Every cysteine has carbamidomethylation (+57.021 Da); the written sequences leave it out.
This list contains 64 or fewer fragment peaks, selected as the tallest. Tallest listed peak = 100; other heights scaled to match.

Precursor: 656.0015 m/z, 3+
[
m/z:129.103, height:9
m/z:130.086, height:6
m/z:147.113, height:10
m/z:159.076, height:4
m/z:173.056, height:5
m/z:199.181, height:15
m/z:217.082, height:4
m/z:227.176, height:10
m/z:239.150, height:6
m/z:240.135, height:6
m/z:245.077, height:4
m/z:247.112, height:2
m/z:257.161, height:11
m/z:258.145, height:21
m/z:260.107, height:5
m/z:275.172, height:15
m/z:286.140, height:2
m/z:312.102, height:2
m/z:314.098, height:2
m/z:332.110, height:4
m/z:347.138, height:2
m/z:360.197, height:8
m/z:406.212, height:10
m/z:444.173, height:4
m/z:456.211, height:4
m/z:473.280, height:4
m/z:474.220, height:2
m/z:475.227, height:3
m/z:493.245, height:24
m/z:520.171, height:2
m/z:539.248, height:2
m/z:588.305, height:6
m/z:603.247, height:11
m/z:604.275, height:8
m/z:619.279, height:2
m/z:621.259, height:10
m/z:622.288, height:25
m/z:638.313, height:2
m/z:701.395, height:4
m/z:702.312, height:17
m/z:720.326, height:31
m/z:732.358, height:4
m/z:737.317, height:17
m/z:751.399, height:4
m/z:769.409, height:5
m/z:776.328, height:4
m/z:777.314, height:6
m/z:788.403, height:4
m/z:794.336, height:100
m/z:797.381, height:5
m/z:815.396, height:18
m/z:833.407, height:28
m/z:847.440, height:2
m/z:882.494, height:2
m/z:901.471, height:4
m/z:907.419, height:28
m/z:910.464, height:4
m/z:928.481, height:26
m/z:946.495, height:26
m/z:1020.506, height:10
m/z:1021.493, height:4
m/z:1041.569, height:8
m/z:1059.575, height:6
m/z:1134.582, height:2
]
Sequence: TGSDLM[Oxidation]VLLLLGDESMQK [99%]
PTMs: oxidation on M6
Elemental formula: C83H144N20O30S2
Calculated monoisotopic mass: 1964.9799 Da
Error: +1.4 ppm
Bonds covered: 14 of 17
Taxon: Homo sapiens
Measured neutral mass: 1964.983 Da
Annotated peaks: 129.103: y1-H2O; 130.086: y1-NH3; 147.113: y1; 159.076: b2; 173.056: internal-GD; 199.181: internal-LL-CO; 217.082: internal-ES; 227.176: internal-LL; 245.077: internal-DE; 247.112: internal-M[Oxidation]V; 257.161: y2-H2O; 258.145: y2-NH3; 260.107: internal-MQ; 275.172: y2; 286.140: internal-LGD; 314.098: internal-DES-H2O; 332.110: internal-DES; 347.138: internal-SMQ; 360.197: internal-LM[Oxidation]V; 406.212: y3; 456.211: b5-H2O; 473.280: internal-LM[Oxidation]VL; 474.220: b5; 475.227: internal-DLM[Oxidation]V; 493.245: y4; 603.247: b6-H2O; 604.275: y5-H2O; 621.259: b6; 622.288: y5; 702.312: b7-H2O; 720.326: b7; 737.317: y6; 769.409: b8-CH4SO; 776.328: y7-H2O; 777.314: y7-NH3; 794.336: y7; 815.396: b8-H2O; 833.407: b8; 882.494: b9-CH4SO; 907.419: y8; 928.481: b9-H2O; 946.495: b9; 1020.506: y9; 1041.569: b10-H2O; 1059.575: b10

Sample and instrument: The biological material was derived from Homo sapiens. Digestion enzyme: trypsin. MS2 fragmentation method: HCD.